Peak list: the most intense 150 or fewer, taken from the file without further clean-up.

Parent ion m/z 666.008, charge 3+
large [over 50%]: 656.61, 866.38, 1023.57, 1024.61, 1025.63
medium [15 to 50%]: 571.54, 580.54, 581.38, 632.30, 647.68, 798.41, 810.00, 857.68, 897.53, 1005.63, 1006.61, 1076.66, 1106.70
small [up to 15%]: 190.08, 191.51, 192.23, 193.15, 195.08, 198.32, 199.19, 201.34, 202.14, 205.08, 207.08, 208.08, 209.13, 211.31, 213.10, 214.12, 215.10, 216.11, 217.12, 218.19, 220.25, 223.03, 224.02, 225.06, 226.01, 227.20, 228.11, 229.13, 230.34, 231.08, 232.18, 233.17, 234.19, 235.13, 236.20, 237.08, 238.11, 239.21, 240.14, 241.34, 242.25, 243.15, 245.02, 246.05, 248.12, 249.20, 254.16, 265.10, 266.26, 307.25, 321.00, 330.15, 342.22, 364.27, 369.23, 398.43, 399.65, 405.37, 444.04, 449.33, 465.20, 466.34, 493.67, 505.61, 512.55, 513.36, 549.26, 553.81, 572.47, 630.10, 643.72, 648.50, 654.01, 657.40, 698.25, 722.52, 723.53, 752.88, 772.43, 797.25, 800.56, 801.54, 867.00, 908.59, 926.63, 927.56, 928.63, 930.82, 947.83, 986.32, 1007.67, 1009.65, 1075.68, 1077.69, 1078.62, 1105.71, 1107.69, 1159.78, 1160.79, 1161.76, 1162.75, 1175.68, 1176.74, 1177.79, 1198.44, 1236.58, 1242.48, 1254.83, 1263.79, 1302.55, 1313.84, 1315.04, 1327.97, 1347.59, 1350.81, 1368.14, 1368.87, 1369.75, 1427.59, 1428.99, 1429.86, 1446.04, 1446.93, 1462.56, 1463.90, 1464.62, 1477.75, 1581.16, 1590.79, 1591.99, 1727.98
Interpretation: TYINK(+8.01)DQDIVDDYK(+8.01)NK(+8.01)
Chance of being right: 0.99
Chemical formula: C68[13C]18H134N16[15N]6O31; Theoretical neutral mass: 1995.0011 Da; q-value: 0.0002; Source protein: GTP cyclohydrolase FolE2 (folE2, A6QEL9); Residues: 198-213
Peak annotations: 237.08 (a2) | 265.10 (b2) | 342.22 (y5^2+) | 399.65 (y6^2+) | 449.33 (y7^2+) | 493.67 (b8^2+) | 505.61 (y8^2+) | 632.30 (y15^3+) | 752.88 (y12^2+) | 798.41 (y6) | 810.00 (y13^2+) | 857.68 (y14-H2O^2+) | 866.38 (y14^2+) | 897.53 (y7) | 986.32 (b8)

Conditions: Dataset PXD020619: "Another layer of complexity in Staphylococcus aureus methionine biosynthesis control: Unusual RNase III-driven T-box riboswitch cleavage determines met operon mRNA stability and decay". The sample originates from Staphylococcus aureus subsp. aureus str. Newman. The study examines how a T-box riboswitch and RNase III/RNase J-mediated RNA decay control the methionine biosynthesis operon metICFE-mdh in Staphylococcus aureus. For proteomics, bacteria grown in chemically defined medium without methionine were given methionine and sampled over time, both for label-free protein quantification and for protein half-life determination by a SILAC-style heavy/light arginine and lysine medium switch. Conditions of this sample: strain: Newman; material: cells; medium: chemically defined medium without methionine; treatment: methionine addition after methionine deprivation; dose: 10 mM methionine. Cleaved with trypsin. Low-resolution MS/MS; allow 0.5 m/z on fragment masses.